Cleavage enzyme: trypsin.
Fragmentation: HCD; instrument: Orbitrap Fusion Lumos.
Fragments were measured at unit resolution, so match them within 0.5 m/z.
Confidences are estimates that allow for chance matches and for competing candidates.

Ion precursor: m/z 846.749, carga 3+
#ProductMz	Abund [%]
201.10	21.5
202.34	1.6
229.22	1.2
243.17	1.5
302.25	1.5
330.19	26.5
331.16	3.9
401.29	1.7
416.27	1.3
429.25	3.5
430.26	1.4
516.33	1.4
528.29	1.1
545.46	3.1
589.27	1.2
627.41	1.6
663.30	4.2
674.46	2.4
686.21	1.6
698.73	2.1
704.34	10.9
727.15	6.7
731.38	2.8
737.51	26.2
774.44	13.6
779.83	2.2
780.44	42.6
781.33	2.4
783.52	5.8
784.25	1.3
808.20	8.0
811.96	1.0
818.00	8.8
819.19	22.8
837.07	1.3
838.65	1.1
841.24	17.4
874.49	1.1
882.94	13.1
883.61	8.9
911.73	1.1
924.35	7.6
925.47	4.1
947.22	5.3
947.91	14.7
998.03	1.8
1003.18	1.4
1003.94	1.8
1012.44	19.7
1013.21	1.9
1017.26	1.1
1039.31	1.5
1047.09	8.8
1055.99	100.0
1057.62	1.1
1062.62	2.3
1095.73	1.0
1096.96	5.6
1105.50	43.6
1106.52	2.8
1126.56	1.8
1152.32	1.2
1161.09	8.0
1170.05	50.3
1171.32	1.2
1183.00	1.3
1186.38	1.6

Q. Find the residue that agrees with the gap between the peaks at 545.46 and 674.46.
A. Observed difference: 129.00. Matching residue: glutamate (E). Residue mass: 129.04.

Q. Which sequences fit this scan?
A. SLEVSEEKALQREDSYEEQIR
Confidence in the match: confident, 99%
Other candidates: none found

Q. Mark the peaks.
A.
545.46 y(4)
674.46 y(5)
924.35 y(7)
663.30 y(10) 2+
727.15 y(11) 2+
783.52 y(12) 2+
819.19 y(13) 2+
882.94 y(14) 2+
947.91 y(15) 2+
1012.44 y(16) 2+
1055.99 y(17) 2+
704.34 y(17) 3+
1105.50 y(18) 2+
737.51 y(18) 3+
1170.05 y(19) 2+
780.44 y(19) 3+
818.00 y(20) 3+
201.10 b(2)
330.19 b(3)
429.25 b(4)
774.44 b(7)
808.20 b(14) 2+
430.26 b(4) isotope
925.47 y(7) isotope

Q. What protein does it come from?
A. Tropomyosin isoforms c/e (lev-11, Q27249), residues 178 to 198.